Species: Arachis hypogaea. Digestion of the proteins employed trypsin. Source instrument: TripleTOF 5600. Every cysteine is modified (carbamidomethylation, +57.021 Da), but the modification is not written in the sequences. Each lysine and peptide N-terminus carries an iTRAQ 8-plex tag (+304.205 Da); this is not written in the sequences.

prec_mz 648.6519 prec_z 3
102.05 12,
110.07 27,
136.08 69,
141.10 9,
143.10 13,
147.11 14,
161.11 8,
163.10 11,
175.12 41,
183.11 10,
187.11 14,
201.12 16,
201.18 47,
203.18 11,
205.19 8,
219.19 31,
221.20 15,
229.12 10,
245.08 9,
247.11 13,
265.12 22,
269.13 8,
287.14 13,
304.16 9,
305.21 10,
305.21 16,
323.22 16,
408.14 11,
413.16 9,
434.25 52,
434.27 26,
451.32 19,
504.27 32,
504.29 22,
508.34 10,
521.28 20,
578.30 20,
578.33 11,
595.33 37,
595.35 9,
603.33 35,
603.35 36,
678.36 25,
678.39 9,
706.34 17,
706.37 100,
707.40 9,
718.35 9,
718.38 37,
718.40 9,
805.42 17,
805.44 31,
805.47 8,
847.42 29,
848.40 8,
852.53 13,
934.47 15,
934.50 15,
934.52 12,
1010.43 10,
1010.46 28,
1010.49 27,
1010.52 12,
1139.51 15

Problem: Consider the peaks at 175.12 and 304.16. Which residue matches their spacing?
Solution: The gap is 129.04, which matches glutamate (E), residue mass 129.04.

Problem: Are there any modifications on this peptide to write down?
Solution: No, there is none to report.

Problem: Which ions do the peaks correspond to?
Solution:
mz,ion
175.12,y1
304.16,y2
504.27,y4
603.35,y5
718.38,y6
847.42,y7
1010.49,y8
1139.51,y9
434.25,b1
521.28,b2
578.30,b3
706.37,b4
805.44,b5
934.47,b6
287.14,y2-NH3
183.11,SL-H2O internal
187.11,VS internal
201.12,SL internal
229.12,VE internal
245.08,ED internal
408.14,YED internal
102.05,immonium E
136.08,immonium Y
305.21,cleaved tag

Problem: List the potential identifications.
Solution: ESGQVEYEDVSLER
Probability: 99%

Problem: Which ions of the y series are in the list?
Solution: y1, y2, y4, y5, y6, y7, y8 and y9.

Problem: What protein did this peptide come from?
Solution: RING-type domain-containing protein (Ahy_B10g106212, A0A444XA30), residues 144 to 157 (other genes whose proteins hold it: 1).

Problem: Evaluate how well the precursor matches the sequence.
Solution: Theoretical m/z 648.6548; mass error -4.5 ppm.

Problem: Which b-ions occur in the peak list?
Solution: b1, b2, b3, b4, b5 and b6.